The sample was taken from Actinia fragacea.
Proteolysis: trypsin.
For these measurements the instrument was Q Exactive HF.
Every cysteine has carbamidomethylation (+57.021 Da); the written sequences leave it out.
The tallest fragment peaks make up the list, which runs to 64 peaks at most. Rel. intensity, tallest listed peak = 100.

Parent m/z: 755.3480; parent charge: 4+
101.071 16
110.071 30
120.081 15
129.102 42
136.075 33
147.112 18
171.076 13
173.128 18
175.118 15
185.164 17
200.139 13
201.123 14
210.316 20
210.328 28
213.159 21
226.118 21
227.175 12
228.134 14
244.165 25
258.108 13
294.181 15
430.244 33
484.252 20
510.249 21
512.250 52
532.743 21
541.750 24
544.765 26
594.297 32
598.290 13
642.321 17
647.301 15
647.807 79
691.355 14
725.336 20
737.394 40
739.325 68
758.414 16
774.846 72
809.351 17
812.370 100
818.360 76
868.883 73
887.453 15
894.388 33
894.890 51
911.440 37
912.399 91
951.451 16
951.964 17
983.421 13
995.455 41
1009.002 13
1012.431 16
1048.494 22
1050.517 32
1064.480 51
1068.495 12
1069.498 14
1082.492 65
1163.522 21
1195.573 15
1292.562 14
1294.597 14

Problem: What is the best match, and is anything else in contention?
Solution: VLCHPSSVDSLSTSAGQEDHVSMGGFSAR
Estimated probability: 99%

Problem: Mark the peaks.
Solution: y8 (812.370), y18(2+) (912.399), y16(2+) (818.360), y17(2+) (868.883), y15(2+) (774.846), y14(2+) (739.325), b10 (1082.492), b10-H2O (1064.480), b9 (995.455), y9 (911.440), y6 (594.297), H immonium (110.071), b10(2+) (541.750), y10 (1048.494), b4 (510.249), y11 (1163.522), b10-H2O(2+) (532.743), b2 (213.159), y7 (725.336), int SL-CO (173.128), y16-H2O(2+) (809.351), a2 (185.164), Q immonium (101.071), b11 (1195.573), y1 (175.118), F immonium (120.081), int SL (201.123), y12 (1292.562), b11(2+) (598.290), int QE (258.108)